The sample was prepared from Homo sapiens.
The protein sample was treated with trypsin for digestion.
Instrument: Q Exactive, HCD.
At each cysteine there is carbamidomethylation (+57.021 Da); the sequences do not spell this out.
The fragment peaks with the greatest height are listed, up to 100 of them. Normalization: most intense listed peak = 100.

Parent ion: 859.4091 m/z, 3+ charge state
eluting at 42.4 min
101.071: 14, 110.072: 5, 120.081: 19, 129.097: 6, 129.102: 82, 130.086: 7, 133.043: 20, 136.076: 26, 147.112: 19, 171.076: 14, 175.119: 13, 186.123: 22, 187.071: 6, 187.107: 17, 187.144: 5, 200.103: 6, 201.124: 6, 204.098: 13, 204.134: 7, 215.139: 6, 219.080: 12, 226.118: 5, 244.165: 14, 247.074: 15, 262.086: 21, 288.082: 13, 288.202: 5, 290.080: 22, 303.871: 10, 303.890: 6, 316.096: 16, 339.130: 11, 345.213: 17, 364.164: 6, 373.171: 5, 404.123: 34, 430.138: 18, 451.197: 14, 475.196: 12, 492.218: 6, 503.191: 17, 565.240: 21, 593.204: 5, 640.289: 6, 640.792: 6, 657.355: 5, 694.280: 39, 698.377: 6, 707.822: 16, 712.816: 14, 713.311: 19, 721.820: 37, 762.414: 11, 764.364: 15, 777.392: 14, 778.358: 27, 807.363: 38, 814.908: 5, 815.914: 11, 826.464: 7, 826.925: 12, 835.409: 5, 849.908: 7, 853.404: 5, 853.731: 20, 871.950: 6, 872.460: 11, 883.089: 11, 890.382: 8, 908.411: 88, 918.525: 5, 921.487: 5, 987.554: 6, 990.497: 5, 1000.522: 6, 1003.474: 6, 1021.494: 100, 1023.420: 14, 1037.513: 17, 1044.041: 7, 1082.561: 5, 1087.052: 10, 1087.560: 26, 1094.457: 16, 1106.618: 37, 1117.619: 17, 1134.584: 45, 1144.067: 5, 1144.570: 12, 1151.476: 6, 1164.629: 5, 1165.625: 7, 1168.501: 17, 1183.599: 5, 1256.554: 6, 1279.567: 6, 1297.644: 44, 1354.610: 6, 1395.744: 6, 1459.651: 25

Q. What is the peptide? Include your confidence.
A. CENVNKYDAGKYILTLENSCGK 99%

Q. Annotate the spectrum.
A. 147.112 = y1 | 204.134 = y2 | 364.164 = y3 | 451.197 = y4 | 565.240 = y5 | 694.280 = y6 | 807.363 = y7 | 1021.494 = y9 | 1134.584 = y10 | 1297.644 = y11 | 1037.513 = y18^2 | 1087.052 = y19^2 | 1144.067 = y20^2 | 290.080 = b2 | 404.123 = b3 | 503.191 = b4 | 373.171 = b6^2 | 1023.420 = b8 | 1094.457 = b9 | 1151.476 = b10 | 1279.567 = b11 | 640.289 = b11^2 | 721.820 = b12^2 | 778.358 = b13^2 | 129.102 = y1-H2O | 130.086 = y1-NH3 | 186.123 = y2-H2O | 187.107 = y2-NH3 | 339.130 = y6-NH3^2 | 890.382 = b7-H2O | 712.816 = b12-H2O^2 | 713.311 = b12-NH3^2 | 133.043 = a1 | 262.086 = a2 | 475.196 = a4 | 853.404 = p-H2O^3 | 853.731 = p-NH3^3 | 187.071 = DA internal | 187.144 = LT-CO internal | 215.139 = LT internal | 136.076 = imm Y | 640.792 = b11^2+i | 1087.560 = y19^2+i | 1144.570 = y20^2+i

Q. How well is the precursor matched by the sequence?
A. The mass error is +0.3 ppm, as the calculated m/z is 859.4088.

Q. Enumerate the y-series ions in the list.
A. y1, y2, y3, y4, y5, y6, y7, y9, y10, y11, y18, y19 and y20.